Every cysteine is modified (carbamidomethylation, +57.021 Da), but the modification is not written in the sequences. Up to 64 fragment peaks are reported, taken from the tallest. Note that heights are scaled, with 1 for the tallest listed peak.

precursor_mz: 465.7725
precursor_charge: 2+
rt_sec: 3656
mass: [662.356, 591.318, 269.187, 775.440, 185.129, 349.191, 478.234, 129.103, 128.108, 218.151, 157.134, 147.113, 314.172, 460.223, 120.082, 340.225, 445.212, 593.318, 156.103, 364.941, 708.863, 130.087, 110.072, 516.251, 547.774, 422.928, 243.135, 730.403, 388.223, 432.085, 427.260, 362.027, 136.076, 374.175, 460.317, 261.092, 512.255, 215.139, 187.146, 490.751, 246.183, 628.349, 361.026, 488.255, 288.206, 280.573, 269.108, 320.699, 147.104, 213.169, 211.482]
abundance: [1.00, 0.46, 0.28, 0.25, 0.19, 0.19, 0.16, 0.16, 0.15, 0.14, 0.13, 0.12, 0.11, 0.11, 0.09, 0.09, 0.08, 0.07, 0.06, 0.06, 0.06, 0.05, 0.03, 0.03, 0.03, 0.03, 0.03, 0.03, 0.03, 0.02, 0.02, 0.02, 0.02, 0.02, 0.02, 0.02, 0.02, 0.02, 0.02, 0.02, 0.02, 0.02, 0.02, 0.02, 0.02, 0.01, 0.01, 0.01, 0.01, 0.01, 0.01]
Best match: [+42.0106]-LIALEMAK
Probability: 0.99
Modifications: acetylation on the N-terminus
Calculated monoisotopic mass: 929.5256 Da
Precursor mass error: +5.2 ppm
Intensity explained: 84%
Backbone bonds with an ion: 7 of 7
Annotated peaks: a1 = 128.11, y1-H2O = 129.10, y1-NH3 = 130.09, y1 = 147.11, b1 = 156.10, internal IA-CO = 157.13, internal IA = 185.13, internal LE-CO = 215.14, y2 = 218.15, internal LE = 243.14, internal EM = 261.09, b2 = 269.19, internal ALE = 314.17, b3 = 340.23, y3 = 349.19, internal LEM = 374.18, y7++ = 388.22, internal ALEM = 445.21, y4-H2O = 460.22, y4 = 478.23, y5 = 591.32, y6 = 662.36, y7 = 775.44

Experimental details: Sample species: Homo sapiens. Cleavage enzyme: trypsin. Frag. method: HCD.